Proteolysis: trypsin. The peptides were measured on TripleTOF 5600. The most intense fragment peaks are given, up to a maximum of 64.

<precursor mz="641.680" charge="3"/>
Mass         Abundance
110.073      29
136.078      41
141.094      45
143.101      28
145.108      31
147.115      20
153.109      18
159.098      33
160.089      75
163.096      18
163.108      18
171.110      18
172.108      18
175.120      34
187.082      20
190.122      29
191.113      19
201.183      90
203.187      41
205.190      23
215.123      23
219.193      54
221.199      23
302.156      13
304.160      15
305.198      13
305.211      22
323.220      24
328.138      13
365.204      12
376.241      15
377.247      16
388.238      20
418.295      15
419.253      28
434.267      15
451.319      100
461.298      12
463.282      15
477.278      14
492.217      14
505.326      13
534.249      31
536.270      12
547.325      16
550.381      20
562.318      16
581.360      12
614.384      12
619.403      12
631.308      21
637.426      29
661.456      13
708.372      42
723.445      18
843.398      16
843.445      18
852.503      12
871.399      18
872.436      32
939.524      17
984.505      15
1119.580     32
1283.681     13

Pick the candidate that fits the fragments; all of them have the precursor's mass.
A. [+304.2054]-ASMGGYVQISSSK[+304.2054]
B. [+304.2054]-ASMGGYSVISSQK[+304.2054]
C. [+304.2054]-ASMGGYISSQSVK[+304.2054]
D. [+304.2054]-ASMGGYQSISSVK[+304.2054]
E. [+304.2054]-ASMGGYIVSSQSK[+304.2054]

Which one? C, [+304.2054]-ASMGGYISSQSVK[+304.2054]. Totals of matched b and y ions: 4 for A, 3 for B, 8 for C, 5 for D and 5 for E.

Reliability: 99%
What each peak is: 136.078 is imm(Y); 305.211 is tag ion; 451.319 is y1; 463.282 is b2; 550.381 is y2; 619.403 is y3-H2O; 637.426 is y3; 708.372 is b5; 852.503 is y5; 939.524 is y6; 984.505 is b7